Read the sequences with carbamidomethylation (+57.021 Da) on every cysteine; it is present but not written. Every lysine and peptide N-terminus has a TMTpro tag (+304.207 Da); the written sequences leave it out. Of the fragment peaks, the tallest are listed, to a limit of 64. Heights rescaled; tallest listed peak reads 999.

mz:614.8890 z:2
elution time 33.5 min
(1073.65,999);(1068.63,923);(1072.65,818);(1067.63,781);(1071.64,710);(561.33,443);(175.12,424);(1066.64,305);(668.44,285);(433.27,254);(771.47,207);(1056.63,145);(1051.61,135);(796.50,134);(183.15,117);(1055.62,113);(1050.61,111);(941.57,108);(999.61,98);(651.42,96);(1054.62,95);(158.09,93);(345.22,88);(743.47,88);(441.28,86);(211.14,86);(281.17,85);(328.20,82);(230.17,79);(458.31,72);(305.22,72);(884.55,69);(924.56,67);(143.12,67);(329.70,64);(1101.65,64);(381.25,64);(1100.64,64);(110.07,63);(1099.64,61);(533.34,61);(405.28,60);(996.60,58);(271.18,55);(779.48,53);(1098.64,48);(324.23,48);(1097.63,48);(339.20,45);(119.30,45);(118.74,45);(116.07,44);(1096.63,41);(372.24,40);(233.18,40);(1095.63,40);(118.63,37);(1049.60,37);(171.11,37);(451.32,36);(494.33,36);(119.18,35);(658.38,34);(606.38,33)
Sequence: QQPIIGIR
Estimated probability: 99%
PTMs: only the fixed ones
Chemical formula: C49[13C]7H98N14[15N]2O14
Theoretical neutral mass: 1227.7624 Da
Explained intensity: 32%
From protein: E3 ubiquitin-protein ligase MIB1 (MIB1, Q86YT6)
Location: 90-97
Species: Homo sapiens
Neutral mass: 1227.763 Da
Peaks accounted for: 561.33 = b2, 175.12 = y1, 668.44 = y6, 433.27 = b1, 771.47 = b4, 796.50 = y7, 941.57 = b6, 651.42 = y6-NH3, 158.09 = y1-NH3, 345.22 = y3, 743.47 = a4, 441.28 = y4-NH3, 328.20 = y3-NH3, 458.31 = y4, 305.22 = tag ion, 884.55 = b5, 381.25 = int. PIIG, 533.34 = a2, 405.28 = a1, 271.18 = y2-NH3, 779.48 = y7-NH3, 324.23 = int. PII, 339.20 = int. QPI, 494.33 = int. PIIGI, 658.38 = b3, 606.38 = precursor-NH3²⁺

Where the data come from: Species of origin: Homo sapiens. Digestion was done with trypsin. Fragmentation | HCD.